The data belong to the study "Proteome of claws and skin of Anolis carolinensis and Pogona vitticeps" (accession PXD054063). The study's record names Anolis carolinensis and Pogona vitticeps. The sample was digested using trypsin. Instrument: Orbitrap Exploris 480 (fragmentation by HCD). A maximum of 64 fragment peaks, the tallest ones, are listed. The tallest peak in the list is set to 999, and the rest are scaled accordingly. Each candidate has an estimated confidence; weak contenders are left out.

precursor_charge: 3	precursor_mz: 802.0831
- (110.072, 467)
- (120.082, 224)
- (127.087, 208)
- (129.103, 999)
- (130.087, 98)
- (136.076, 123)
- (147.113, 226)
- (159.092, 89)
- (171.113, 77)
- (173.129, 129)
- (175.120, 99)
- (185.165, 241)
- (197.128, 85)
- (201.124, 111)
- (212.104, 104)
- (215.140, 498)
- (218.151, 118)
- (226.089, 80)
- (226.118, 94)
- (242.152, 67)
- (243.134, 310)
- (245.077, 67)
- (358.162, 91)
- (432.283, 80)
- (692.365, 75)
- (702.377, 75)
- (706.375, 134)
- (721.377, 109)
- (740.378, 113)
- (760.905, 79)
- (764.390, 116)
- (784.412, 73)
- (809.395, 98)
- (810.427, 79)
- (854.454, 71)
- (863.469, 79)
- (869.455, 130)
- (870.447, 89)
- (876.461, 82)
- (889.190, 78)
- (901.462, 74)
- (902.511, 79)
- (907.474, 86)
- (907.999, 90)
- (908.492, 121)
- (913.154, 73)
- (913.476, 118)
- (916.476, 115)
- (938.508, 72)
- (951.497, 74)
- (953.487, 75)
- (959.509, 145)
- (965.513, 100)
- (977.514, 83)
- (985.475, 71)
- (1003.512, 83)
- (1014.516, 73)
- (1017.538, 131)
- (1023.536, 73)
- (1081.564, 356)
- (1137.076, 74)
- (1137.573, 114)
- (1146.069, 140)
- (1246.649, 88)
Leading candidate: LEDECAELKKDIDDLEITLAK [near certain]
Modifications: none | Stretches of unproven order: A6-I12, D14-I17, T18-L19
Peak labels: 129.10 (y1-H2O), 215.14 (a2), 1081.56 (y19(2+)), 243.13 (b2), 147.11 (y1), 959.51 (y17(2+)), 1146.07 (y20(2+)), 1017.54 (y9), 218.15 (y2), 1137.57 (y20-NH3(2+)), 201.12 (y2-NH3), 130.09 (y1-NH3), 358.16 (b3), 908.00 (y16(2+)), 432.28 (y4), 902.51 (y8), 1137.08 (y20-H2O(2+))